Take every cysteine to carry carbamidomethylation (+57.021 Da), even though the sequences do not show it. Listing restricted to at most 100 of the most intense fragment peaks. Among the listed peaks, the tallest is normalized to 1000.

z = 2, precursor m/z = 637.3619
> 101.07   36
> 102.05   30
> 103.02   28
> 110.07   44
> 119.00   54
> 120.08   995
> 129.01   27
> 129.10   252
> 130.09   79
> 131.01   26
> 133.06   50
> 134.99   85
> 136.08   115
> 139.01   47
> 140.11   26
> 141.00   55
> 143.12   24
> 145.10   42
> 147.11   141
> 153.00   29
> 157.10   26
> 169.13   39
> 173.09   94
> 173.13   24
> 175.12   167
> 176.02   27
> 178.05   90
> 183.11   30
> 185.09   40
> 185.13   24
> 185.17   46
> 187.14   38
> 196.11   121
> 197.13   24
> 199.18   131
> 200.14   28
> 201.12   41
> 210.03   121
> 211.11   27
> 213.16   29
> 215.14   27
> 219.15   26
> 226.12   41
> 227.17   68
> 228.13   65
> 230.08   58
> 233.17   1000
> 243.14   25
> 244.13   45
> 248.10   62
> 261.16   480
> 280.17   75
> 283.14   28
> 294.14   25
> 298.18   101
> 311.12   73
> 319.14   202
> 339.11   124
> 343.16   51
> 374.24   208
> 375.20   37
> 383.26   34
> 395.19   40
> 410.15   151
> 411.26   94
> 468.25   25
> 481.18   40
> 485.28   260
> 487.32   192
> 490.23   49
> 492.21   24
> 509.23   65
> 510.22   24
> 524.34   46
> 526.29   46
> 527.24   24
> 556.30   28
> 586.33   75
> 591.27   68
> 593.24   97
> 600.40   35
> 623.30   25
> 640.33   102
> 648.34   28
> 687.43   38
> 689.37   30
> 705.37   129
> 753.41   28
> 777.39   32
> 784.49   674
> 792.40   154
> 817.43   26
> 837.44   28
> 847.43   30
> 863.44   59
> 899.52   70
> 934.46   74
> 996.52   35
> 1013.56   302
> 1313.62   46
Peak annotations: y1 +K (147.11) | y3 +LN (374.24) | y4 +I (487.32) | y5 +I (600.40) | y6 +S (687.43) | y7 +P (784.49) | y8 +D (899.52) | b2 +FL (261.16) | b3 +N (375.20) | b4 +D (490.23) | b9 (1013.56) | y1-H2O (129.10) | y1-NH3 (130.09) | y2-H2O (243.14) | y2-NH3 (244.13) | b9-NH3 (996.52) | a2 (233.17) | PS-CO internal (157.10) | SI-CO internal (173.13) | SI-H2O internal (183.11) | PS internal (185.09) | II-CO internal (199.18) | LN-CO internal (200.14) | SI internal (201.12) | II internal (227.17) | LN internal (228.13) | ND internal (230.08) | PSI-H2O internal (280.17) | PSI internal (298.18) | LND internal (343.16) | PSII internal (411.26) | PSIIL internal (524.34) | Imm-F (120.08)
Top candidate: FLNDPSIILNK (0.99)
Modifications: none; Chemical formula: C59H96N14O17; Theoretical neutral mass: 1272.7078 Da; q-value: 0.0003; Protein's organism: Saccharomyces cerevisiae

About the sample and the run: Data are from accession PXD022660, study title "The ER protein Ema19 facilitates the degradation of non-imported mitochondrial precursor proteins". Species listed for the study: Chlamydomonas reinhardtii and Saccharomyces cerevisiae. Enzyme: trypsin. The mass spectrometer was Q Exactive HF. Fragments with a clear isotope pattern were recalculated as singly charged ions.